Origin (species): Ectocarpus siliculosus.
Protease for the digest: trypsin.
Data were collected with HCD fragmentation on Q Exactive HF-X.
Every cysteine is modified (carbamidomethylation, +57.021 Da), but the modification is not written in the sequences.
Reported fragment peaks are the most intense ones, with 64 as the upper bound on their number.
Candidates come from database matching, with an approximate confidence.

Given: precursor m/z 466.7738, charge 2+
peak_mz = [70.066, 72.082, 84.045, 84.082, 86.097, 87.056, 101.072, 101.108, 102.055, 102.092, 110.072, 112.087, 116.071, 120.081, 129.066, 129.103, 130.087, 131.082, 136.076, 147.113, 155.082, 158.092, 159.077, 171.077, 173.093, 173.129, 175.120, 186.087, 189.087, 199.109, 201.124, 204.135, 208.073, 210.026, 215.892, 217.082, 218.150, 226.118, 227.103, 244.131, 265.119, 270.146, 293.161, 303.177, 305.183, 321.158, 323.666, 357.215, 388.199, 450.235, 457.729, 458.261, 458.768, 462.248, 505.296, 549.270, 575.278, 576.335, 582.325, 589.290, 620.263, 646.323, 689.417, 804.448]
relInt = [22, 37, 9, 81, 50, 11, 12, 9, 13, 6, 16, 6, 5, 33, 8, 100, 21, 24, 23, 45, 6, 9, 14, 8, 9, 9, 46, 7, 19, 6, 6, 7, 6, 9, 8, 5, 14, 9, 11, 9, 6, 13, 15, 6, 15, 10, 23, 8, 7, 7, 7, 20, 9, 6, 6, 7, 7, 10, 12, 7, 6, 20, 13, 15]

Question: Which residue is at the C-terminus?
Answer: Lysine, written K.

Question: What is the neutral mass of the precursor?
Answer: Evaluating 2 × (m/z − 1.00728) gives 931.533 Da.

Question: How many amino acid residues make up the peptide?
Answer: Residues: 9.

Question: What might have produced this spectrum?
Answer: KDLATVSAK
Confidence: firm

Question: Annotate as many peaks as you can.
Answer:
m/z 72.082: imm(V)
m/z 84.082: imm(K-NH3)
m/z 86.097: imm(L/I)
m/z 101.108: a1+
m/z 129.103: y1-H2O+
m/z 130.087: y1-NH3+
m/z 147.113: y1+
m/z 201.124: y2-NH3+
m/z 218.150: y2+
m/z 226.118: b2-H2O+
m/z 227.103: b2-NH3+
m/z 244.131: b2+
m/z 305.183: y3+
m/z 357.215: b3+
m/z 458.261: precursor-NH3++
m/z 505.296: y5+
m/z 576.335: y6+
m/z 689.417: y7+
m/z 804.448: y8+

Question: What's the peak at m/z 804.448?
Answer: It is y8+ at m/z 804.448: the last 8 residues (DLATVSAK), charge 1+.

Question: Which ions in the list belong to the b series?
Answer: b2 and b3.

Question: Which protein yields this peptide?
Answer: Vesicle coat complex COPI, beta sub-unit (Esi_0482_0024, D8LNJ0), residues 342 to 350.